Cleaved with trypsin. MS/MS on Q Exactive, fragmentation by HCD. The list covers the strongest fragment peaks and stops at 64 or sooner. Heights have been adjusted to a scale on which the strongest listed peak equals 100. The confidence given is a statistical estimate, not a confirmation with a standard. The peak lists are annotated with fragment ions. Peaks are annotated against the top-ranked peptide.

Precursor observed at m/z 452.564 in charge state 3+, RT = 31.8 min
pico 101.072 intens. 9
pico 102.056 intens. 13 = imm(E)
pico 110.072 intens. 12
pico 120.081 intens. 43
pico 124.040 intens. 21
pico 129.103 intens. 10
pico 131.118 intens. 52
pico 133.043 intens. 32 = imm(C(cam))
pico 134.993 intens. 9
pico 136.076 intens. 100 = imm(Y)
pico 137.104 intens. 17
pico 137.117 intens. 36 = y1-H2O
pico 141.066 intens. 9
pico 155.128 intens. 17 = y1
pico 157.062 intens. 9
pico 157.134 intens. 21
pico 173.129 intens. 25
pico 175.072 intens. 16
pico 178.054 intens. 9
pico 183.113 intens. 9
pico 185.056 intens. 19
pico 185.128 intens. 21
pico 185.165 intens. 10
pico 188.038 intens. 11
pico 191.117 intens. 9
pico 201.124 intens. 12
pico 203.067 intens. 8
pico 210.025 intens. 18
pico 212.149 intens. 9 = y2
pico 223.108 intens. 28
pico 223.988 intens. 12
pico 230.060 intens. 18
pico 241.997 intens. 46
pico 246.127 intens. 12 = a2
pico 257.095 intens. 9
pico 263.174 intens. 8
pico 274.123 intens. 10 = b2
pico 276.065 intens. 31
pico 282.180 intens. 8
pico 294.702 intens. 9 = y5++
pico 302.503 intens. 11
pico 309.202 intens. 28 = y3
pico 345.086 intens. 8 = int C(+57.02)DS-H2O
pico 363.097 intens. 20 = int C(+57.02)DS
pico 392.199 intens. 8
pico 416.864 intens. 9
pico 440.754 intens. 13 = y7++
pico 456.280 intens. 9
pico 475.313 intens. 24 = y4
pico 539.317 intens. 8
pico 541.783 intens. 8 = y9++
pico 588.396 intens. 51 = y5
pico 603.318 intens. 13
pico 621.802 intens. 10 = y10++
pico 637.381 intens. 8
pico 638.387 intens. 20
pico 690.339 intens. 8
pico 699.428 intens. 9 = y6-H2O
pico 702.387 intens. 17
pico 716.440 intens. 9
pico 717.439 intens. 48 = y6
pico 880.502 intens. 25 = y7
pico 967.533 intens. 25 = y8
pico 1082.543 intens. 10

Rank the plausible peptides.
LC(+57.02)DSYEIR(+10.01)PGK(+8.01) - 0.99